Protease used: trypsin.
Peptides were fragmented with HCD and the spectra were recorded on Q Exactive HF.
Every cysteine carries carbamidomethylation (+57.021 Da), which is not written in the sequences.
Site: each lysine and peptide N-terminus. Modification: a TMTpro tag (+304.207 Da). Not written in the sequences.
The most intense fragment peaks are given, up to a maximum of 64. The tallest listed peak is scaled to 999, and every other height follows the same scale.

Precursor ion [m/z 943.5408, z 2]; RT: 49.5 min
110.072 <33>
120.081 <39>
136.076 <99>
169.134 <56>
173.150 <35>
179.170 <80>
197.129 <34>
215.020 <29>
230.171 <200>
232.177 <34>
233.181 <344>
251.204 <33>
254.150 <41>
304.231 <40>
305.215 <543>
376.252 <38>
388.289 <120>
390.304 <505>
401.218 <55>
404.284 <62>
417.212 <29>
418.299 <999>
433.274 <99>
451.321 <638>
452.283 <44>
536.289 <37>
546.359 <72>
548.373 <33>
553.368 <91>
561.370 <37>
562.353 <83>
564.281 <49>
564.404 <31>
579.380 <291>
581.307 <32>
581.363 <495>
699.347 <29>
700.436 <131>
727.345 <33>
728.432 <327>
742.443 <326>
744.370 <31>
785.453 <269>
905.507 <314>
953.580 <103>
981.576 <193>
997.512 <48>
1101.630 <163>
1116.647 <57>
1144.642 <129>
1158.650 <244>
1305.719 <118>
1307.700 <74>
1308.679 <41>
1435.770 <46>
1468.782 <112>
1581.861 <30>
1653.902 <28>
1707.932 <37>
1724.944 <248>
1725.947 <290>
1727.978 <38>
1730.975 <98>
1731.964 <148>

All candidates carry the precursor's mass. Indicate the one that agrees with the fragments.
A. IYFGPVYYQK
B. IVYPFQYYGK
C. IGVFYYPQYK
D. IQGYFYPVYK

IYFGPVYYQK, option A. Ion matches (b and y): 16 for A, 4 for B, 6 for C and 5 for D.

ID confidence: 99%
Fragment matches:
451.321 → y1
579.380 → y2
742.443 → y3
905.507 → y4
1101.630 → y6
1158.650 → y7
1305.719 → y8
1468.782 → y9
418.299 → b1
581.363 → b2
728.432 → b3
785.453 → b4
981.576 → b6
1144.642 → b7
1307.700 → b8
1435.770 → b9
561.370 → y2-H2O
562.353 → y2-NH3
390.304 → a1
553.368 → a2
700.436 → a3
953.580 → a6
1116.647 → a7
169.134 → int(PV-CO)
197.129 → int(PV)
254.150 → int(GPV)
401.218 → int(FGPV)
417.212 → int(GPVY)
120.081 → imm. F
136.076 → imm. Y
305.215 → intact tag